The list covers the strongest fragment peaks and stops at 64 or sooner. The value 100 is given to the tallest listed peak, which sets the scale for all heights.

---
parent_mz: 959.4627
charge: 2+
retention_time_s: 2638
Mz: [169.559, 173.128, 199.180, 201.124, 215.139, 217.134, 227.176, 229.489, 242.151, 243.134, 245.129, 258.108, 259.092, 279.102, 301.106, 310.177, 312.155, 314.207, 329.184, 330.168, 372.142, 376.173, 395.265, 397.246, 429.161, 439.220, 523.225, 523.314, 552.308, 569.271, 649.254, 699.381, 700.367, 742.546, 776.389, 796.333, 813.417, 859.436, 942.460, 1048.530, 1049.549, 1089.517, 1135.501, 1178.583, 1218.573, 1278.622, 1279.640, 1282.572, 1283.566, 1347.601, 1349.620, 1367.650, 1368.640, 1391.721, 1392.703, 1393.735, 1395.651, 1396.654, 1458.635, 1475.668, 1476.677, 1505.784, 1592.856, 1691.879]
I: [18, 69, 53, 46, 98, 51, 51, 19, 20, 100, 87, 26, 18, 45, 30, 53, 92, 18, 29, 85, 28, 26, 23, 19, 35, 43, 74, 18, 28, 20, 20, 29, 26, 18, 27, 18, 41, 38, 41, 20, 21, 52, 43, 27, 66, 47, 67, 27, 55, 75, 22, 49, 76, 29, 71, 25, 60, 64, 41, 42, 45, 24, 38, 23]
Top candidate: LESLQEEFENFLEYK
How sure: near certain
Runners-up: none
Modifications: none; Theoretical neutral mass: 1916.9044 Da; Error: +3.4 ppm; Bonds covered: 12 of 14; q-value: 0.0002; Measured neutral mass: 1916.911 Da; Residues whose order the peaks leave open: L1-E2, Y14-K15
Marked peaks: [(215.14, "a2"), (243.13, "b2"), (310.18, "y2"), (312.16, "b3-H2O"), (329.18, "int(SLQ)"), (330.17, "b3"), (439.22, "y3"), (552.31, "y4"), (699.38, "y5"), (813.42, "y6"), (942.46, "y7"), (1089.52, "y8"), (1218.57, "y9"), (1347.60, "y10"), (1458.64, "y11-NH3"), (1475.67, "y11"), (1476.68, "y11 iso1")]

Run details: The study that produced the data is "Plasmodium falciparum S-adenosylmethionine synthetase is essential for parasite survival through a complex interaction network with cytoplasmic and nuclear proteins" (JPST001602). Conditions of this sample: organism: Plasmodium falciparum; strain: NF54; extract: streptavidin pull-down of biotinylated proteins; method: nanoLC-MS/MS Orbitrap Exploris 480 DDA positive mode. enzyme=trypsin. Fragmented using HCD.